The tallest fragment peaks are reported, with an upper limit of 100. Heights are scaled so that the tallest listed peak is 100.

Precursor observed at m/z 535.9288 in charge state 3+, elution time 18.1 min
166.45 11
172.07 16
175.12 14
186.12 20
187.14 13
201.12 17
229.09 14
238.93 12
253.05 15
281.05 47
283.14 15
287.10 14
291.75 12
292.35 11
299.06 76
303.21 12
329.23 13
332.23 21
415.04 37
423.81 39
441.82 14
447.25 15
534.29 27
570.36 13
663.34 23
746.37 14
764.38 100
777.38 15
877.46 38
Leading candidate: NGDLNNTLTESDGKK (0.99)
Modifications: none | Elemental formula: C64H108N20O28 | Calculated mass: 1604.7642 Da | Precursor mass error: +0.2 ppm | Backbone bonds with an ion: 9 of 14 | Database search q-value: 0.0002 | Measured neutral mass: 1604.765 Da | Residues the ladder does not order: L4-T7, G13-K15
Fragment annotation: 764.38 y7, 877.46 y8, 534.29 y5, 663.34 y6, 332.23 y3, 172.07 b2, 447.25 y4, 746.37 y14++, 287.10 b3

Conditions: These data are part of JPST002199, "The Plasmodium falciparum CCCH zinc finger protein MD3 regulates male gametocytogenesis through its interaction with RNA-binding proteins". Recorded for this sample: organism: Plasmodium falciparum. Proteolysis: trypsin. Fragmentation type: HCD.